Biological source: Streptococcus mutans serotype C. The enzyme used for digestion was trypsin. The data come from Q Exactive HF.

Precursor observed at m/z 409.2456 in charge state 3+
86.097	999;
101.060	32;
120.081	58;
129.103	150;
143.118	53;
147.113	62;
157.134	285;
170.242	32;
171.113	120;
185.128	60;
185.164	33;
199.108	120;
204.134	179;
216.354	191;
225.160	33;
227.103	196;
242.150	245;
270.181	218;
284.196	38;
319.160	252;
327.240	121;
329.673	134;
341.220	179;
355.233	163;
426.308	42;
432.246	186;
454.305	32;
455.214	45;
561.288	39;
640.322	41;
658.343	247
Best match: QIVLTPLGQEK
Chance of being right: 0.90
Modified residues: none
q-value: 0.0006
Protein's organism: Streptococcus mutans
Observed mass: 1224.715 Da
Order taken from the database: Q1-I2, T5-E10
Fragment assignments:
mz,ion
147.113,y1 +K
242.150,b2 +QI
341.220,b3 +V
454.305,b4 +L
129.103,y1-H2O
426.308,a4
86.097,Imm-L/I